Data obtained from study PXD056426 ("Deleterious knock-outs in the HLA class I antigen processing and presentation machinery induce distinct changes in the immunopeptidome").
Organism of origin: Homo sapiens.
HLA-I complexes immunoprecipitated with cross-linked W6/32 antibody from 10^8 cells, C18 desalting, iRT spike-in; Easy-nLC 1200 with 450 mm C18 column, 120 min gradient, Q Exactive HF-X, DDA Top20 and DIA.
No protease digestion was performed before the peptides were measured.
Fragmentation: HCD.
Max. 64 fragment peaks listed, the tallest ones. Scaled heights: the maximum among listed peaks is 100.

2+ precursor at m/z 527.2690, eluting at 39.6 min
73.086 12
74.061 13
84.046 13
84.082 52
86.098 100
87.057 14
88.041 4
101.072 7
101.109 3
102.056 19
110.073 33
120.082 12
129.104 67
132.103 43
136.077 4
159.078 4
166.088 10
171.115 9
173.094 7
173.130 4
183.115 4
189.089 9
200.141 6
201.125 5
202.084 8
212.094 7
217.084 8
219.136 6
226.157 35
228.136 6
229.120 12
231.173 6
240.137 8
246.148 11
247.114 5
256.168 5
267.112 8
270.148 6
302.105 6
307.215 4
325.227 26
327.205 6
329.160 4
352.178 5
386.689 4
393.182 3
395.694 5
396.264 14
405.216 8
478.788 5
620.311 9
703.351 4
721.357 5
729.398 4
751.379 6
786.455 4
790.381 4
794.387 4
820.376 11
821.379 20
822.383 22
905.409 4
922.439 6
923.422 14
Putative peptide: KEFSQTSNL (0.99)
Formula: C45H72N12O17
Calculated mass: 1052.5138 Da
Explained intensity: 46%
Bond coverage: 5 of 8
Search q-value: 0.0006
Protein: Zinc finger protein 197 (ZNF197, O14709)
Residues: 993-1001
Taxon: Homo sapiens
Measured neutral mass: 1052.523 Da
Residues whose order the peaks leave open: K1-F3, S4-Q5
Peak assignments:
74.061 → imm T
84.046 → imm E-H2O
84.082 → imm K-NH3
86.098 → imm L/I
87.057 → imm N
101.072 → imm Q
101.109 → a(1)
102.056 → imm E
120.082 → imm F
132.103 → y(1)
228.136 → y(2)-H2O
229.120 → y(2)-NH3
240.137 → b(2)-H2O
246.148 → y(2)
352.178 → b(6)-H2O(2+)
395.694 → b(7)-H2O(2+)
405.216 → b(3)
620.311 → b(5)
703.351 → b(6)-H2O
721.357 → b(6)
790.381 → b(7)-H2O
905.409 → b(8)-NH3
922.439 → b(8)